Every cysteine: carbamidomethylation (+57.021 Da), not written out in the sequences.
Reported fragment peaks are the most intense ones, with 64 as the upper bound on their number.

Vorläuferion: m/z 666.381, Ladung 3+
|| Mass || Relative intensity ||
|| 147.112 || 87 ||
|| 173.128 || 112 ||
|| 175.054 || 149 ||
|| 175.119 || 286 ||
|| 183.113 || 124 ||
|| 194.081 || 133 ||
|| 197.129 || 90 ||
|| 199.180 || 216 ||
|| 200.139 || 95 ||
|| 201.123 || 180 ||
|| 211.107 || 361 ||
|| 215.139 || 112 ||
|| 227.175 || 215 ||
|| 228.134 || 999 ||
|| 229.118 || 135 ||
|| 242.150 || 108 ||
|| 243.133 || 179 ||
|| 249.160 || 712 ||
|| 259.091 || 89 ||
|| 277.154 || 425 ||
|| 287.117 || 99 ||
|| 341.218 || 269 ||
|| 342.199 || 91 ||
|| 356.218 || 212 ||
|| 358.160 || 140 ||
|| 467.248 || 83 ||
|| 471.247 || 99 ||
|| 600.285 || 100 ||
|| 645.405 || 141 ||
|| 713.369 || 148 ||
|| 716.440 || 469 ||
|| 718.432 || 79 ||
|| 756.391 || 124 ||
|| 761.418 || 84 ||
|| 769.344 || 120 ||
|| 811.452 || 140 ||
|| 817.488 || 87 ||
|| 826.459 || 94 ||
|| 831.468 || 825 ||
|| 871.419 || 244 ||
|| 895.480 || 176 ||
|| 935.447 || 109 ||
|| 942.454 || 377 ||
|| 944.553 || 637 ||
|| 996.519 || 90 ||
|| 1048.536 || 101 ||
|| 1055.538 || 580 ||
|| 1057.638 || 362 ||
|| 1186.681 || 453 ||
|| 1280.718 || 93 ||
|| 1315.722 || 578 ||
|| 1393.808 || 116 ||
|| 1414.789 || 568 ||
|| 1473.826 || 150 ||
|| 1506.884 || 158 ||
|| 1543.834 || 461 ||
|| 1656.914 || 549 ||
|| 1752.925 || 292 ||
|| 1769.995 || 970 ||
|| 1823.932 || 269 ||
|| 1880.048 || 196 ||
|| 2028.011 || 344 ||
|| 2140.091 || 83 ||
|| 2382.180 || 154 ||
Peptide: VQLLEVEELIDATQLKR
Certainty: near certain
Calculated mass: 1996.1205 Da; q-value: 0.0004; From protein: Uncharacterized protein (NEMVEDRAFT_v1g223229, A7T734); Organism: Nematostella vectensis; Observed mass: 1996.121 Da
Peaks accounted for: b2 = 228.13 | y15 = 1770.00 | y7 = 831.47 | y8 = 944.55 | y11 = 1315.72 | y12 = 1414.79 | y14 = 1656.91 | y6 = 716.44 | y13 = 1543.83 | y10 = 1186.68 | y9 = 1057.64 | b2-NH3 = 211.11 | y1 = 175.12 | b3 = 341.22 | int LL-CO = 199.18 | int LL = 227.18 | int LLE = 356.22 | y16-H2O = 1880.05 | int EV-CO = 201.12 | int LE = 243.13 | y5 = 645.41 | int EVE = 358.16 | b7 = 811.45 | int EV = 229.12 | int LE-CO = 215.14 | int QL = 242.15 | int LEVE = 471.25 | a2 = 200.14 | int EE = 259.09

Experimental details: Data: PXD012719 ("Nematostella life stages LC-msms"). Organism(s): Nematostella vectensis. Protease used: trypsin. Instrument = Q Exactive. Note that fragments of known charge are reported as if singly charged.